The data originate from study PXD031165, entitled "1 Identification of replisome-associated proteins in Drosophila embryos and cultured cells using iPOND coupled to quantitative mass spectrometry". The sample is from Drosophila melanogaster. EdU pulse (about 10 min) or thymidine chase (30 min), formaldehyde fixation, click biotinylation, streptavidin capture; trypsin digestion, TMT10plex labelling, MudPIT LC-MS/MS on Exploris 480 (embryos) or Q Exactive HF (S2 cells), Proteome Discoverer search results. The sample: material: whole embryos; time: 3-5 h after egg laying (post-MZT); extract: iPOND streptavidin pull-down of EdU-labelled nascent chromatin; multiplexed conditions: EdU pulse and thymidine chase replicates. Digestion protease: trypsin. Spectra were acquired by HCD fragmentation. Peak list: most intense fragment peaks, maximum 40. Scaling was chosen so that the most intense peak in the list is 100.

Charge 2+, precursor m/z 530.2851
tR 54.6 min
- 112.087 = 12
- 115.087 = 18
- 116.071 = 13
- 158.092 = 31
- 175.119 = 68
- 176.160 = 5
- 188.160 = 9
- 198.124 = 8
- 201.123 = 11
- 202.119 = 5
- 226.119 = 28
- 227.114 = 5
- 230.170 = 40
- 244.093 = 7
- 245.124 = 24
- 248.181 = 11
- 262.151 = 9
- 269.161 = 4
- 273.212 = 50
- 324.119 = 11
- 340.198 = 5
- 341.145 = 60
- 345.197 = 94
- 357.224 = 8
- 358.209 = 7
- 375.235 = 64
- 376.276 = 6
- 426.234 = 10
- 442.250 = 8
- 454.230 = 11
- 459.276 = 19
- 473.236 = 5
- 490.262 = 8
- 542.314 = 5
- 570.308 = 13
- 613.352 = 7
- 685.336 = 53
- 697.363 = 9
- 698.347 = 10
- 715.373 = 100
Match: [TMT6plex]-DPQDLSR
P(correct): 99%
Explained intensity: 80%
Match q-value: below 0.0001
Protein: Longitudinals lacking protein, isoform G (lola, P42283)
Residues: 452-458
Protein's organism: Drosophila melanogaster
Order not fixed by the main ion series: none
What each peak is: 112.087 immonium R-NH3, 158.092 y1-NH3, 175.119 y1, 198.124 int PQ-CO, 201.123 int LS, 226.119 int PQ, 230.170 whole tag, 244.093 int QD, 245.124 y2-NH3, 262.151 y2, 341.145 int PQD, 345.197 b1, 357.224 y3-H2O, 358.209 y3-NH3, 375.235 y3, 442.250 b2, 454.230 int PQDL, 473.236 y4-NH3, 490.262 y4, 542.314 a3, 570.308 b3, 685.336 b4, 697.363 y6-H2O, 698.347 y6-NH3, 715.373 y6